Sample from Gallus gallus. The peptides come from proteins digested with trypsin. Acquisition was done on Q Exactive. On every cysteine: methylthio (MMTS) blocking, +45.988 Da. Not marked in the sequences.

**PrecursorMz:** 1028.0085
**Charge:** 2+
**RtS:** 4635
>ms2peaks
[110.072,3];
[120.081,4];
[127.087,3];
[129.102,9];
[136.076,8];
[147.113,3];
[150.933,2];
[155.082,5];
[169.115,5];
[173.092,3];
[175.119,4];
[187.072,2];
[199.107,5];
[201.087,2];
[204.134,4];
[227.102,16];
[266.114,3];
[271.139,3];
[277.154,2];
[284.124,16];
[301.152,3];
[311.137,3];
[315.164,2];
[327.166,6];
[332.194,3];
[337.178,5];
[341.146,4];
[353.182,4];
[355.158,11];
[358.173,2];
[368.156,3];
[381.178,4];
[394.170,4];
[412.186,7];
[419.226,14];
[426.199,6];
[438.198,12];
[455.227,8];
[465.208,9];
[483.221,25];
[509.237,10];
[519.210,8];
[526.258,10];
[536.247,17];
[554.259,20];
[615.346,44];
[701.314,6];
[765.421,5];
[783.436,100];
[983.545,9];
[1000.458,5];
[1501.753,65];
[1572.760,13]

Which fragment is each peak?
* 147.113 = y1
* 204.134 = y2
* 332.194 = y3
* 419.226 = y4
* 615.346 = y6
* 783.436 = y8
* 983.545 = y10
* 1501.753 = y14
* 355.158 = b4
* 412.186 = b5
* 483.221 = b6
* 554.259 = b7
* 129.102 = y1-H2O
* 315.164 = y3-NH3
* 765.421 = y8-H2O
* 394.170 = b5-H2O
* 465.208 = b6-H2O
* 536.247 = b7-H2O
* 327.166 = a4
* 455.227 = a6
* 127.087 = internal GP-CO
* 155.082 = internal GP
* 187.072 = internal EG
* 199.107 = internal PE-CO
* 227.102 = internal PE
* 266.114 = internal GPE-H2O
* 284.124 = internal GPE
* 341.146 = internal GPEG
* 426.199 = internal PEGAA
* 519.210 = internal PEEY
* 136.076 = Y immonium

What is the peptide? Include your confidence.
AGPEGAAPEEYSIPAPVSQGK, probability 99%

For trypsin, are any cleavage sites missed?
Zero missed sites.

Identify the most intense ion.
At m/z 783.436 the ion is y8, which denotes the last 8 residues (PAPVSQGK), charge 1+.